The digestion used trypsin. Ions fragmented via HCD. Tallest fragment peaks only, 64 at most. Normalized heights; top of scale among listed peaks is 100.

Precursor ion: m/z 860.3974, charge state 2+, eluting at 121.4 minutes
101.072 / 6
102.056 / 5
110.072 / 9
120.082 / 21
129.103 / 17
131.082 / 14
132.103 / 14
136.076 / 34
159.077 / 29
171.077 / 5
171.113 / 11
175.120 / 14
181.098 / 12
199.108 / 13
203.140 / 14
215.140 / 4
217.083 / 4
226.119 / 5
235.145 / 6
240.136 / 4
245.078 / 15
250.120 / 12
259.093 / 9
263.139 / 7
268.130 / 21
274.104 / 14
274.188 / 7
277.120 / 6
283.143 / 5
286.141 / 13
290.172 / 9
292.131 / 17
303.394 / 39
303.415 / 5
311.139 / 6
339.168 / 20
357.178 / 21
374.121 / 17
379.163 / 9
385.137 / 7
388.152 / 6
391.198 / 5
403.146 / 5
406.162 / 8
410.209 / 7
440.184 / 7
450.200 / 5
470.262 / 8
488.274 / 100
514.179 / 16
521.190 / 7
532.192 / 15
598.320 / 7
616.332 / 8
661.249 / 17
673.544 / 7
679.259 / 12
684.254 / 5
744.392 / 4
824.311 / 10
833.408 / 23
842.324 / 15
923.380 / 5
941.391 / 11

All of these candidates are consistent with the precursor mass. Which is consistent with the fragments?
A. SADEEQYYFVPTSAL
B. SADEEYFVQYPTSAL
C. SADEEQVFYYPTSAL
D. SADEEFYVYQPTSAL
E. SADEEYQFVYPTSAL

Answer: D
Matches among the b and y ions: 8 for A, 10 for B, 8 for C, 12 for D and 8 for E.

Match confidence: 99%
Ions assigned: {"132.10": "y1", "203.14": "y2", "290.17": "y3", "488.27": "y5", "616.33": "y6", "159.08": "b2", "274.10": "b3", "403.15": "b4", "532.19": "b5", "679.26": "b6", "842.32": "b7", "941.39": "b8", "470.26": "y5-18", "598.32": "y6-18", "385.14": "b4-18", "514.18": "b5-18", "661.25": "b6-18", "824.31": "b7-18", "923.38": "b8-18", "131.08": "a2", "171.11": "internal PT-28", "181.10": "internal PT-18", "199.11": "internal PT", "217.08": "internal DE-28", "226.12": "internal QP", "235.15": "internal YV-28", "245.08": "internal DE", "259.09": "internal EE", "263.14": "internal YV", "268.13": "internal PTS-18", "277.12": "internal EF", "283.14": "internal FY-28", "286.14": "internal PTS", "292.13": "internal YQ", "311.14": "internal FY", "357.18": "internal PTSA", "374.12": "internal DEE", "388.15": "internal EEF-18", "391.20": "internal VYQ", "406.16": "internal EEF", "410.21": "internal FYV", "440.18": "internal EFY", "521.19": "internal DEEF", "101.07": "imm. Q", "102.06": "imm. E", "120.08": "imm. F", "136.08": "imm. Y"}